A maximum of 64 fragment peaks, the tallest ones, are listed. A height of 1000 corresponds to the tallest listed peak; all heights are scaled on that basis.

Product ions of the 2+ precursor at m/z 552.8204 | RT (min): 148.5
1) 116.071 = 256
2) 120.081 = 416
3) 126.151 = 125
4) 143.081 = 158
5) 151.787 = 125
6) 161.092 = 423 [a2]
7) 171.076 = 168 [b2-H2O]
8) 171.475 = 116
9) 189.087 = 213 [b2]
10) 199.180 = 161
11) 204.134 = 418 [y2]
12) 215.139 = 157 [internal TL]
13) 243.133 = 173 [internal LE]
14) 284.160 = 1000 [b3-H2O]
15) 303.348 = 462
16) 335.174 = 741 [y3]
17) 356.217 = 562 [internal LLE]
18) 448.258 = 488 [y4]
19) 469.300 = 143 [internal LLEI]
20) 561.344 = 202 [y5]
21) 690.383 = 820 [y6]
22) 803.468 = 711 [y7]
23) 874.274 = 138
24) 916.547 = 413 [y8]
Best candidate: STLLEIIMGK
Assignment confidence: very strong
Molecular formula: C49H89N11O15S
Share of listed intensity explained: 77%
Precursor neutral mass: 1103.626 Da
Order taken from the database: S1-T2, G9-K10

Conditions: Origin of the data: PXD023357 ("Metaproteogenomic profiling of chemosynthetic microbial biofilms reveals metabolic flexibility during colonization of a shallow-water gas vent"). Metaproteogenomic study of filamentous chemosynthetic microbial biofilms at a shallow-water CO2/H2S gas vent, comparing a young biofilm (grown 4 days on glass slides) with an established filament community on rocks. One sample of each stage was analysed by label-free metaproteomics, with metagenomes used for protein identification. Conditions of this sample: organism: microbial mat metagenome (Epsilon- and Gammaproteobacteria); material: filamentous microbial biofilm; setting: shallow-water marine gas vent, about 3 m depth; extract: total protein, Laemmli buffer and urea, in-gel trypsin digest; method: label-free nanoLC-MS/MS, C18, Q Exactive HF, data-dependent acquisition. Cleaved with trypsin.